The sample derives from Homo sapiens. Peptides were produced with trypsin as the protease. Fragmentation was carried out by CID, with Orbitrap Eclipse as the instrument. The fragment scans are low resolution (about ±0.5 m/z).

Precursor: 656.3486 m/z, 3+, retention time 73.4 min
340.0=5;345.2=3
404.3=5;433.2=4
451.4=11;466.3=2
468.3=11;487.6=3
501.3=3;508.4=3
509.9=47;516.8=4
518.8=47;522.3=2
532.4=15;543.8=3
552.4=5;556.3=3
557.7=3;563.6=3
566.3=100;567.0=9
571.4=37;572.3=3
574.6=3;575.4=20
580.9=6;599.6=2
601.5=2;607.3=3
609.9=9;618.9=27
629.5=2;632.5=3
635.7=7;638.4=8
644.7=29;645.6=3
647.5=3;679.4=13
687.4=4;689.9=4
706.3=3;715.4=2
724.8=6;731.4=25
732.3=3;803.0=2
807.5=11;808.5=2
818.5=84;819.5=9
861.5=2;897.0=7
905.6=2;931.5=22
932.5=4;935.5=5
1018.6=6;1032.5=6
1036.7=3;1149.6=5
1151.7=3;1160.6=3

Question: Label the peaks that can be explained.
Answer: 345.2 (y3), 571.4 (y5), 731.4 (y6), 818.5 (y7), 931.5 (y8), 466.3 (y8++), 1032.5 (y9), 516.8 (y9++), 1160.6 (y10), 580.9 (y10++), 644.7 (y11++), 433.2 (b1), 532.4 (b2), 679.4 (b3), 807.5 (b4), 935.5 (b5), 468.3 (b5++), 1036.7 (b6), 518.8 (b6++), 575.4 (b7++), 618.9 (b8++), 897.0 (b13++), 1018.6 (b6-H2O), 566.3 (b7-H2O++), 609.9 (b8-H2O++), 572.3 (y5 M+1), 732.3 (y6 M+1), 808.5 (b4 M+1), 819.5 (y7 M+1), 932.5 (y8 M+1)

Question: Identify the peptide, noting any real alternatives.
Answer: (+304.21)-QVFQQTISC(+57.02)PEGLR (very high)

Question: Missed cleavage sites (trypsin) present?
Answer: It has none.

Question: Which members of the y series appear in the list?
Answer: y3, y5, y6, y7, y8, y9, y10 and y11.